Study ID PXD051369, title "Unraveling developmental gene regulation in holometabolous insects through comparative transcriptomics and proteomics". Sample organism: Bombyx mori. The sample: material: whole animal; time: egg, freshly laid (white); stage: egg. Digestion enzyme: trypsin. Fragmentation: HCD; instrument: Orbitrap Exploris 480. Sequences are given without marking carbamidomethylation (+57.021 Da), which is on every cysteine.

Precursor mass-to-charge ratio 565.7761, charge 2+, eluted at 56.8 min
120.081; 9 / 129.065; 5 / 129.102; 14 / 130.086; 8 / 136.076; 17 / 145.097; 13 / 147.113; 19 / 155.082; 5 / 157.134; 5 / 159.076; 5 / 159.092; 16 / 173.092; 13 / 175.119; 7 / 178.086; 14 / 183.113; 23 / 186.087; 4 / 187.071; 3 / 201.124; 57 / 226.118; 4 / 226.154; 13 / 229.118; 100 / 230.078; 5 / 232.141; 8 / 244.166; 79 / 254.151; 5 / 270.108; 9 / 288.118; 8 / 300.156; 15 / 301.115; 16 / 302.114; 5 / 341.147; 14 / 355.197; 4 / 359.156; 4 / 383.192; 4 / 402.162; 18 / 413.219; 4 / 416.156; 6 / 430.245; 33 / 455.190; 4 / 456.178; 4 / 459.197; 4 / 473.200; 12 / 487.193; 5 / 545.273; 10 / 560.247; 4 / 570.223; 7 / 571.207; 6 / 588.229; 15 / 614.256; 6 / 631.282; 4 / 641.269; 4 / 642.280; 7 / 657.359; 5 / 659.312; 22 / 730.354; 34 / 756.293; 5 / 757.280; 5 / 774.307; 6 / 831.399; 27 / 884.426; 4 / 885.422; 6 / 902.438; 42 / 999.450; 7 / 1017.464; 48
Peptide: IDATANDWPK (near certain)
Modified residues: none | Molecular formula: C50H75N13O17 | Explained intensity: 75% | Cleavages seen: 9 of 9 | Protein match: Protein disulfide-isomerase (erp57, Q587N3) | Organism: Bombyx mori
Identified fragments:
229.118,b2
244.166,y2
201.124,a2
1017.464,y9
902.438,y8
730.354,y6
430.245,y3
831.399,y7
659.312,y5
147.113,y1
402.162,int. TAND
301.115,int. AND
159.092,imm(W)
300.156,b3
129.102,y1-H2O
173.092,int. AT
145.097,int. AT-CO
226.154,y2-H2O
545.273,y4
270.108,int. DAT-H2O
288.118,int. DAT
130.086,y1-NH3
999.450,y9-H2O
416.156,int. NDW
487.193,int. ANDW
159.076,int. DA-CO
155.082,int. AT-H2O
230.078,int. ND
302.114,int. DW
383.192,b4-H2O
413.219,y3-NH3
186.087,int. AN
884.426,y8-H2O
359.156,int. DATA
187.071,int. DA